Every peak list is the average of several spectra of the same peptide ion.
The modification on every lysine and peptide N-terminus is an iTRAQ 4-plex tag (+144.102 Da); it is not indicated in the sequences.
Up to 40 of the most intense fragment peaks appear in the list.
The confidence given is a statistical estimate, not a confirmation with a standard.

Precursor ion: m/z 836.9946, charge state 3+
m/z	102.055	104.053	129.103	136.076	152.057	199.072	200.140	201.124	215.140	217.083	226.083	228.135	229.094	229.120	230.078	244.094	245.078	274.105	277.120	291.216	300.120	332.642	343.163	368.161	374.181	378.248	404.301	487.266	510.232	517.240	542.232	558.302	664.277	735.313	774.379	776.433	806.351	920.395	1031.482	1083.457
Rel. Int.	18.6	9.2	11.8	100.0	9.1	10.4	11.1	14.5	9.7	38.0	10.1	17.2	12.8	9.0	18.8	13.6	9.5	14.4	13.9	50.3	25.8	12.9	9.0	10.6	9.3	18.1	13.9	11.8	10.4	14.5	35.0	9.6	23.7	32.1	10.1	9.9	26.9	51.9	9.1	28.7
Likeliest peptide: NEEM(ox)AANYLFENMNDFTS(ph)E
Estimated confidence: fairly high, 85%
Other contenders: NEEM(ox)AANYLFENMNDFT(ph)SE - very low, 5%
Calculated mass: 2507.9620 Da
Matched intensity: 52%
Bonds covered: 6 of 18
Residues whose order the peaks leave open: N1-E3, L9-E19
Identified fragments for the leading candidate: b3 (517.240) | b4 (664.277) | b5 (735.313) | b6 (806.351) | b7 (920.395) | b8 (1083.457) | y2-H3PO4 (217.083) | int(EN-H2O) (226.083) | int(ND) (230.078) | int(EN) (244.094) | int(FE) (277.120) | Imm-E (102.055) | Imm-M (104.053) | Imm-Y (136.076)

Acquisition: Biological source: Plasmodium falciparum. The experiment used HCD for fragmentation.